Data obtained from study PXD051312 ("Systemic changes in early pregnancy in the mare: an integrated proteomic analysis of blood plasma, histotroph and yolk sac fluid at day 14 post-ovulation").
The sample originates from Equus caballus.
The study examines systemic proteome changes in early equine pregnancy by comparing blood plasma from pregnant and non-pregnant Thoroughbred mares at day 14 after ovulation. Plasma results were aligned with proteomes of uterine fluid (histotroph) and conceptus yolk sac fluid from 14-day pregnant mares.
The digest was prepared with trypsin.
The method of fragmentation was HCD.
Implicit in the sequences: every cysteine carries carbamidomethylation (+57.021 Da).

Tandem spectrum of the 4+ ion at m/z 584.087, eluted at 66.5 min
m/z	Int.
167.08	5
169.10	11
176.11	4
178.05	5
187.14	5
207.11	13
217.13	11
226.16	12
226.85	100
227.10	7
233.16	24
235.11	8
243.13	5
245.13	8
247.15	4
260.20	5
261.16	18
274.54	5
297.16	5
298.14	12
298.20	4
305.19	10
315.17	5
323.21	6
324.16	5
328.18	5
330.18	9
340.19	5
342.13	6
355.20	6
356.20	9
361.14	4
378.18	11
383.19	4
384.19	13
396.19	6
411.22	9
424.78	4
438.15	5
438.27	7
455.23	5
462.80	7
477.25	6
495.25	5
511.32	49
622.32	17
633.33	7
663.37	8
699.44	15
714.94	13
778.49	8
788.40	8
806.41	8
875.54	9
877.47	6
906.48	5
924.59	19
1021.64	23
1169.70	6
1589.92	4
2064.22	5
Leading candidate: APELPGGPSVFIFPPKPKDVLK [90%]
Modified residues: none | Formula: C113H177N25O28 | Matched intensity: 35% | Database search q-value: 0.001 | Species: Equus caballus
Fragment assignments: y2 (260.20), y6 (699.44), y8 (924.59), y8^2 (462.80), y9 (1021.64), y9^2 (511.32), y12^2 (714.94), b2 (169.10), b3 (298.14), b4 (411.22), b7 (622.32), b9 (806.41), b9-H2O (788.40), int(PPK) (323.21), int(PEL) (340.19), int(PGGPS) (396.19), int(PGGPSV) (495.25)